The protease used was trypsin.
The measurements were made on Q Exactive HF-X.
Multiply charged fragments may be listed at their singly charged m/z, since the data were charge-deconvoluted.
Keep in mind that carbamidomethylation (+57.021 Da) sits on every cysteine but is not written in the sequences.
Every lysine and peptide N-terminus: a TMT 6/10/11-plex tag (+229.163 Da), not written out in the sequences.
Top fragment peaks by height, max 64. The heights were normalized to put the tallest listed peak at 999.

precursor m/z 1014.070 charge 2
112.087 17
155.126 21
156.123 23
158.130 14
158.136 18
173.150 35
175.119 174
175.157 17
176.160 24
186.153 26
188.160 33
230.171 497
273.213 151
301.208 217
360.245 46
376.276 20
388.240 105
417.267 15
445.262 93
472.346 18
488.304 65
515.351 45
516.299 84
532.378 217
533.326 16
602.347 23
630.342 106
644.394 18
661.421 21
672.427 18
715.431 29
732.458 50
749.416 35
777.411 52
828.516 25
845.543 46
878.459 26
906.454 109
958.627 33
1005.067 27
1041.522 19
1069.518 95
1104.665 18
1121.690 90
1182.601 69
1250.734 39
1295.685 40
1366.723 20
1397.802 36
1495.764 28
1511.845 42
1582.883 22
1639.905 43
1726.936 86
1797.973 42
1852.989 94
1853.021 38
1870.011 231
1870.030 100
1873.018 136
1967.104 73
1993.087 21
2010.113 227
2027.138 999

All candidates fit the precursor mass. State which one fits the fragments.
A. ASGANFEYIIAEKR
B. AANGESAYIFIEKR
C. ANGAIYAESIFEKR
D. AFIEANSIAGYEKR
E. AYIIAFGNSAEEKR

Answer A: ASGANFEYIIAEKR. How many b and y ions match? 26 for A, 8 for B, 8 for C, 9 for D and 8 for E.

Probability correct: 0.99
Identified fragments: 2027.138 = prec; 230.171 = whole tag; 532.378 = y2; 301.208 = b1; 175.119 = y1; 273.213 = a1; 906.454 = b7; 630.342 = b5; 388.240 = b2; 1069.518 = b8; 445.262 = b3; 1121.690 = y7; 1726.936 = y13; 516.299 = b4; 1182.601 = b9; 488.304 = a4; 777.411 = b6; 732.458 = y4; 360.245 = a2; 845.543 = y5; 515.351 = y2-NH3; 1639.905 = y12; 1511.845 = y10; 1295.685 = b10; 1250.734 = y8; 1853.021 = b13; 1397.802 = y9; 749.416 = a6; 958.627 = y6; 715.431 = y4-NH3; 1495.764 = b12; 1005.067 = prec-H2O²⁺; 878.459 = a7; 828.516 = y5-NH3; 602.347 = a5; 1582.883 = y11; 661.421 = y3; 1366.723 = b11; 1041.522 = a8; 644.394 = y3-NH3; 1104.665 = y7-NH3; 112.087 = Imm-R-NH3; 417.267 = a3